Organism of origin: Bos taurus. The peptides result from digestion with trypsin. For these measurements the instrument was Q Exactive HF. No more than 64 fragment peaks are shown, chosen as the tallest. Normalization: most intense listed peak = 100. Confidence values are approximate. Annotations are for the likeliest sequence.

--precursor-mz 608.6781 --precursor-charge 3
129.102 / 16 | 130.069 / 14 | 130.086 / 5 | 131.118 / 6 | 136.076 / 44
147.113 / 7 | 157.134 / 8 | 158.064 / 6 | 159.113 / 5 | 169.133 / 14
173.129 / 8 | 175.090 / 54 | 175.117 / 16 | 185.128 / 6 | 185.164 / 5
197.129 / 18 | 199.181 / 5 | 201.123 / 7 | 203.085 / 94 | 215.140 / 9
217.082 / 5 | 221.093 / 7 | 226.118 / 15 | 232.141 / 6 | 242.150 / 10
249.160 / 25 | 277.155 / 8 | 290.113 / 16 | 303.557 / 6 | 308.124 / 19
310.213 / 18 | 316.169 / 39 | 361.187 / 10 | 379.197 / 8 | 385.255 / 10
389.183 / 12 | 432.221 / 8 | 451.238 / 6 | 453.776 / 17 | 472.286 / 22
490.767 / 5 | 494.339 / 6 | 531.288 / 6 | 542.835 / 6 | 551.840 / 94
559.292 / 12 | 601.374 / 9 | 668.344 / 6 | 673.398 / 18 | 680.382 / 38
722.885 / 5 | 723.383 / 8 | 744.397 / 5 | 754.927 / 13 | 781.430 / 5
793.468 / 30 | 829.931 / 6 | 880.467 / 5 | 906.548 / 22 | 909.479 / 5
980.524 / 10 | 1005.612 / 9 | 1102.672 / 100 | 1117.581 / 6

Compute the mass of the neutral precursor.
From (m/z − 1.00728) × 3 we get 1823.012 Da.

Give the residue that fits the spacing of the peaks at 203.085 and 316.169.
Gap of 113.084 observed, consistent with residue mass 113.084 for leucine or isoleucine (L/I).

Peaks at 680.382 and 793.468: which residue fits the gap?
The difference is 113.086, which corresponds to leucine or isoleucine (L/I), residue mass 113.084.

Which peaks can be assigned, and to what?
{"175.12": "y1 +R", "385.26": "y3 +PL", "472.29": "y4 +S", "680.38": "y6 +AH", "793.47": "y7 +L", "906.55": "y8 +L", "453.78": "y8^2+", "1005.61": "y9 +V", "1102.67": "y10 +P", "551.84": "y10^2+", "601.37": "y11^2+ +V", "673.40": "y13^2+ +GS", "754.93": "y14^2+ +Y", "203.09": "b2 +MA", "316.17": "b3 +L", "542.84": "y10-18^2+", "175.09": "a2", "157.13": "internal AL-28", "169.13": "internal VP-28", "185.13": "internal AL", "197.13": "internal VP", "221.09": "internal YG", "249.16": "internal LY-28", "277.16": "internal LY", "290.11": "internal YGS-18", "308.12": "internal YGS", "310.21": "internal PVL", "136.08": "immonium Y"}

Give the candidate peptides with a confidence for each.
MALYGSVPVLLAHSPLR - 99%

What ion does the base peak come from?
The identity of the m/z 1102.672 peak is y10: the last 10 residues (PVLLAHSPLR), charge 1+.